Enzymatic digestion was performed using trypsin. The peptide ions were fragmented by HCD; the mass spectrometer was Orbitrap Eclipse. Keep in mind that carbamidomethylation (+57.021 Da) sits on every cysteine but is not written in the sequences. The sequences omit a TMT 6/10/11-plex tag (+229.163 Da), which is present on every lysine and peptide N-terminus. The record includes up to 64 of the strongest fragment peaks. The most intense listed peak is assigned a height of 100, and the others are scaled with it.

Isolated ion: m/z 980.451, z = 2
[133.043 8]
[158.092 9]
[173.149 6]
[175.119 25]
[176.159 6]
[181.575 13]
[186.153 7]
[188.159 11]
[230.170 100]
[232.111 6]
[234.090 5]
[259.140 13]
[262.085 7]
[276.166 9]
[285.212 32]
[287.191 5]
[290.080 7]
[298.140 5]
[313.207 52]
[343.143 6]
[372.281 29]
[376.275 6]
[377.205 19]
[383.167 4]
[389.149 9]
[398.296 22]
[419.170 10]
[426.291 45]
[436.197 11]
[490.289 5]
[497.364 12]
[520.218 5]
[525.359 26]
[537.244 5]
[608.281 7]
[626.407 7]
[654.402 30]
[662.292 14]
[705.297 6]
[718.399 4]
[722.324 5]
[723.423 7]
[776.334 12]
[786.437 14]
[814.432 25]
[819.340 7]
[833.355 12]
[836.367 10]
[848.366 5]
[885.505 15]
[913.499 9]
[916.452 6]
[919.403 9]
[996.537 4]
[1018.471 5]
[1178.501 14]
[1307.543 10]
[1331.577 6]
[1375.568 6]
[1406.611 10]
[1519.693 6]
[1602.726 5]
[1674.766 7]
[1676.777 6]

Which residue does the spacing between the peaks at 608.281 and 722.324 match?
gap=114.043; residue=asparagine (N); residue mass=114.043

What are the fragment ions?
y1 at 175.119, y2 at 276.166, y3 at 436.197, y4 at 537.244, y5 at 608.281, y6 at 722.324, y7 at 836.367, b1 at 377.205, b2 at 490.289, b4 at 718.399, y1-NH3 at 158.092, y2-NH3 at 259.140, y3-NH3 at 419.170, y4-NH3 at 520.218, y6-NH3 at 705.297, y7-NH3 at 819.340, y8-CH4SO at 919.403, y9-CH4SO at 1018.471, y10-CH4SO at 1178.501, y11-CH4SO at 1307.543, y12-CH4SO at 1406.611, y13-CH4SO at 1519.693, b2-CH4SO at 426.291, b3-CH4SO at 525.359, b4-CH4SO at 654.402, b5-CH4SO at 814.432, b6-CH4SO at 913.499, imm C(cam) at 133.043, intact tag at 230.170

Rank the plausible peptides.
{"M[+15.9949]IVECVM[+15.9949]NNATCTR": "near certain, 99%"}

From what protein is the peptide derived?
Fatty acid-binding protein 5 (Fabp5, Q05816), residues 116 to 129.